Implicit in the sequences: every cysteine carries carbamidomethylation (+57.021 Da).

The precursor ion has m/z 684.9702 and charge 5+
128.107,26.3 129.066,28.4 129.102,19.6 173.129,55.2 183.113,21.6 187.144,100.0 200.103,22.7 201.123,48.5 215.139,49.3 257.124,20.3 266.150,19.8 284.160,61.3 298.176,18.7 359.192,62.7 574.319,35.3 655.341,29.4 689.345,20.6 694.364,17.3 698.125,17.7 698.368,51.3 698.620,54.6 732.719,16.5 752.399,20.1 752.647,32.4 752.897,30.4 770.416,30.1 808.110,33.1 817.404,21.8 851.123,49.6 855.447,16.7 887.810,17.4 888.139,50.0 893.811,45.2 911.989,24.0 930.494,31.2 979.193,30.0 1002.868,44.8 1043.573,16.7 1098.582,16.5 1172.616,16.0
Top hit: VTTLAGAQQELLNMKLWTIHELLQDSKPDK
Probability: 99%
PTMs: none | Molecular formula: C152H250N40O47S | Backbone bonds with an ion: 17 of 29 | Precursor neutral mass: 3419.815 Da
Fragment matches: int TL-CO at 187.14, y_3 at 359.19, b_3-H2O at 284.16, a_2 at 173.13, y_21^3 at 851.12, int TL at 215.14, b_2 at 201.12, y_22^3 at 893.81, y_26^3 at 1002.87, y_5 at 574.32, y_20^3 at 808.11, y_8 at 930.49, y_19^3 at 770.42, y_11^2 at 655.34, int AG at 129.07, y_15^2 at 911.99, int AQ at 200.10, y_7 at 817.40, b_2-H2O at 183.11, y_6 at 689.35, int QQ at 257.12, y_1-H2O at 129.10, y_14^2 at 855.45, y_9 at 1043.57, y_18^3 at 732.72, y_18^2 at 1098.58, y_10 at 1172.62

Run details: In terms of species, the sample is from Homo sapiens. Protein digestion was performed with trypsin. Tandem mass spectra were obtained by HCD.